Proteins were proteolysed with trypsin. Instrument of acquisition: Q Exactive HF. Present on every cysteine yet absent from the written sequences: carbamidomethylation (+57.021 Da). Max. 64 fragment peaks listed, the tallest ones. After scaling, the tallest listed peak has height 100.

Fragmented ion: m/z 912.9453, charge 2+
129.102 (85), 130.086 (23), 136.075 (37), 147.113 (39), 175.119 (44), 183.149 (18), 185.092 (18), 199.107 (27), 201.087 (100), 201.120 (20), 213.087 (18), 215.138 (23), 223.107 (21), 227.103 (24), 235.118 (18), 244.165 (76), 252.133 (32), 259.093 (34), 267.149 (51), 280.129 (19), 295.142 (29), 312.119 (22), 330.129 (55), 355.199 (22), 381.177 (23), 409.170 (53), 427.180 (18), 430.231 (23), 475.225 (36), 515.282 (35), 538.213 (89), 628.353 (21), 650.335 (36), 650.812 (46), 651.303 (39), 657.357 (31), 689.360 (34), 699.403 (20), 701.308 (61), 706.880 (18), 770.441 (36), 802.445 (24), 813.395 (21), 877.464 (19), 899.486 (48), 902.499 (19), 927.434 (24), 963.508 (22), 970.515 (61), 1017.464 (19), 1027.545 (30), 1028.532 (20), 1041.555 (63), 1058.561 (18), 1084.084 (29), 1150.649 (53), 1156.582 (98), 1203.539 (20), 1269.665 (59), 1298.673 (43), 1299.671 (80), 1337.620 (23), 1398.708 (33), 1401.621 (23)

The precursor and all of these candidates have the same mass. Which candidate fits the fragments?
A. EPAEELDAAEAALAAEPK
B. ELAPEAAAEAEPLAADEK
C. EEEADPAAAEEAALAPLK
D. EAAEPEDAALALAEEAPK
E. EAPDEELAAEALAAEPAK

Candidate A.

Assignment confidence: 0.99
Fragment assignments:
129.102 y1-H2O
130.086 y1-NH3
147.113 y1
199.107 a2
227.103 b2
244.165 y2
280.129 b3-H2O
312.119 internal AEE-H2O
330.129 internal AEE
355.199 y3-H2O
409.170 b4-H2O
427.180 b4
515.282 y5
538.213 b5-H2O
651.303 b6-H2O
699.403 y7
770.441 y8
899.486 y9
970.515 y10
1041.555 y11
1156.582 y12
1269.665 y13
1398.708 y14